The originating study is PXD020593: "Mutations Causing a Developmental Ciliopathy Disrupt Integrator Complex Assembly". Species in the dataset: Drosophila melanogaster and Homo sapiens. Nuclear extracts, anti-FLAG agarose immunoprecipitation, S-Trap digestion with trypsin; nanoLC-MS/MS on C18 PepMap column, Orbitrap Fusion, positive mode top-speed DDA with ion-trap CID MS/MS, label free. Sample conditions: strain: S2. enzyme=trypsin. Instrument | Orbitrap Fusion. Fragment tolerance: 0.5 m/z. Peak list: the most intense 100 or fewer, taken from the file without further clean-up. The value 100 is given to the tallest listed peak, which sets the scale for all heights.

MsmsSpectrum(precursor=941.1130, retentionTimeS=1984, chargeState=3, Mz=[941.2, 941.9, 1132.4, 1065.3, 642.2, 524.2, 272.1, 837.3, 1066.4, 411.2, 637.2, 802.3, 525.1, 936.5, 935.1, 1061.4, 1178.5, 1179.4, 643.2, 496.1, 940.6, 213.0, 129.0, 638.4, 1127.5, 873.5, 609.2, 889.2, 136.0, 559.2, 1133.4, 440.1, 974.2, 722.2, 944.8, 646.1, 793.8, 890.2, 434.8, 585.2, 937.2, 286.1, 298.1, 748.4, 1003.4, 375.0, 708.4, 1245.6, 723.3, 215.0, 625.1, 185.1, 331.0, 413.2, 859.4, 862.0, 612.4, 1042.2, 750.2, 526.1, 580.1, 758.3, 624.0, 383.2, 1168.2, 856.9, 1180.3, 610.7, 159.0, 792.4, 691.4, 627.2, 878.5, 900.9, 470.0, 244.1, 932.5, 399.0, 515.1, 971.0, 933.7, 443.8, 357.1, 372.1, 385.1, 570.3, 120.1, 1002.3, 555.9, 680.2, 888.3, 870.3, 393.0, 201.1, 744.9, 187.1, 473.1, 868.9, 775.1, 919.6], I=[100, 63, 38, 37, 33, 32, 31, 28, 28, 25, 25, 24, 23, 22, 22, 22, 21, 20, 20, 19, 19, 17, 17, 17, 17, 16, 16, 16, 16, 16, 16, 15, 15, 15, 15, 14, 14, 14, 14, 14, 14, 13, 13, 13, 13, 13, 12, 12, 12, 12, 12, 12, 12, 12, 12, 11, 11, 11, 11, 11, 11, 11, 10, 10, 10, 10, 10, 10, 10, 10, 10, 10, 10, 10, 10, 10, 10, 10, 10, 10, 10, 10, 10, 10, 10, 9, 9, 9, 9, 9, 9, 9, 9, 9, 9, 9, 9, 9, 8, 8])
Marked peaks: 136.0 (imm(Y)), 272.1 (y2), 331.0 (b3), 385.1 (y3), 559.2 (y5), 642.2 (b6), 722.2 (y6), 837.3 (y7), 868.9 (y15(2+)), 935.1 (precursor-H2O(3+)), 936.5 (y8), 1042.2 (y19(2+)), 1065.3 (y9), 1066.4 (y9 13C), 1132.4 (b21(2+)), 1178.5 (y10)
Peptide call: QSDPDVPSTSAAMENIIEVDYSSLPR - high, 99%
PTMs: none | Matched intensity: 22% | Cleavages seen: 12 of 25 | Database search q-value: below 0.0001 | Protein match: Structural maintenance of chromosomes protein (SMC1, Q9VCD8) | Location: 976-1001 | Taxon: Drosophila melanogaster | Neutral mass: 2820.317 Da